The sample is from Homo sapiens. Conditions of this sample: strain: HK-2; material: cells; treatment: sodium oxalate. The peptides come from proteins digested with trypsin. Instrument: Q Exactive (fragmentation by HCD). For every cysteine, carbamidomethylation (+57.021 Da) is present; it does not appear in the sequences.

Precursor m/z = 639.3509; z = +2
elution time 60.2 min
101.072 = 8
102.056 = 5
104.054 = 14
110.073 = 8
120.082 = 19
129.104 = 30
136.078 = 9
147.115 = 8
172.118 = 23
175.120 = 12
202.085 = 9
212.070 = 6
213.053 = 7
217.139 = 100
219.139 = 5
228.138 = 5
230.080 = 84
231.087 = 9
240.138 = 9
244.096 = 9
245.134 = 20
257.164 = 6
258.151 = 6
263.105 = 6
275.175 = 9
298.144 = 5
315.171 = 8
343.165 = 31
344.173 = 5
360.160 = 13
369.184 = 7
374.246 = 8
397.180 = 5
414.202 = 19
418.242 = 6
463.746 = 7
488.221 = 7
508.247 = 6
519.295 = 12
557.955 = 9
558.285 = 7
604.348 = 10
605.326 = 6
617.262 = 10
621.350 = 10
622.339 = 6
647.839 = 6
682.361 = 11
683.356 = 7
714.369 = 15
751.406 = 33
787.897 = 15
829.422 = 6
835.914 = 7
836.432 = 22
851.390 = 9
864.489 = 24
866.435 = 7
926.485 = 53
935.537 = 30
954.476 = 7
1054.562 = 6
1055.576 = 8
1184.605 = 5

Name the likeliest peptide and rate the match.
* DNIAIFTEVQK (prob. 0.99)

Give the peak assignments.
immonium Q = 101.072, immonium E = 102.056, immonium F = 120.082, y1-H2O = 129.104, y1 = 147.115, a2 = 202.085, b2-H2O = 212.070, b2-NH3 = 213.053, b2 = 230.080, y2-H2O = 257.164, y2-NH3 = 258.151, y2 = 275.175, a3 = 315.171, b3 = 343.165, y3 = 374.246, b4-NH3 = 397.180, b4 = 414.202, y5 = 604.348, y6 = 751.406, y7 = 864.489, y8 = 935.537

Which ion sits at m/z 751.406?
At m/z 751.406: y6, corresponding to the last 6 residues (FTEVQK), charge 1+.

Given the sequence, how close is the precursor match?
Taking 639.3404 as the calculated m/z, the error equals +16.4 ppm.

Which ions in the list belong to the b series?
b2, b3 and b4.

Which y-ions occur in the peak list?
y1, y2, y3, y5, y6, y7 and y8.